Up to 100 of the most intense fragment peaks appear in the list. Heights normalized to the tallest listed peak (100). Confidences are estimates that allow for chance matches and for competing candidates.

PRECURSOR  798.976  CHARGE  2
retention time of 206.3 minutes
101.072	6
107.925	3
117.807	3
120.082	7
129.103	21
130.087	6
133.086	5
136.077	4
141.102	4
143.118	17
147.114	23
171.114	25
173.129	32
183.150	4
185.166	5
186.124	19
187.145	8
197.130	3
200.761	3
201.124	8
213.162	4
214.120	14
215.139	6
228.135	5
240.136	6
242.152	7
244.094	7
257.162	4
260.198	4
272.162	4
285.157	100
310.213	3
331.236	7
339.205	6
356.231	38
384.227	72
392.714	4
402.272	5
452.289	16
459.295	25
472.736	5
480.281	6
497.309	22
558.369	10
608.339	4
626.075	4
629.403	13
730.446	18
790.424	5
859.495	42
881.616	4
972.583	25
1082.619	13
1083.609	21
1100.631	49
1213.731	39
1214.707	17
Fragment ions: 147.114 is y1 | 260.198 is y2 | 331.236 is y3 | 402.272 is y4 | 459.295 is y5 | 558.369 is y6 | 629.403 is y7 | 730.446 is y8 | 859.495 is y9 | 972.583 is y10 | 1100.631 is y11 | 1213.731 is y12 | 171.114 is b2 | 285.157 is b3 | 384.227 is b4 | 497.309 is b5 | 129.103 is y1-H2O | 130.087 is y1-NH3 | 1082.619 is y11-H2O | 1083.609 is y11-NH3 | 480.281 is b5-NH3 | 608.339 is b6-NH3 | 143.118 is a2 | 257.162 is a3 | 356.231 is a4 | 185.166 is internal VI-CO | 186.124 is internal NV-CO | 213.162 is internal VI | 214.120 is internal NV | 228.135 is internal LN | 242.152 is internal IQ | 272.162 is internal TAV | 101.072 is imm. Q
First choice: GLNVIQLETAVGAAIK
Conf.: high, 99%
PTMs: none; Molecular formula: C71H125N19O22; Calculated monoisotopic mass: 1595.9247 Da; Matched intensity: 80%; Residues the ladder does not order: G1-L2

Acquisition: The origin of the sample is Homo sapiens. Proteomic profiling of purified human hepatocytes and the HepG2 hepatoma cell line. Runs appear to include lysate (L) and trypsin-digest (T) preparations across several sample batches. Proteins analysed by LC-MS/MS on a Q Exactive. Conditions of this sample: method: Q Exactive, LC-MS/MS. Fragmented using HCD.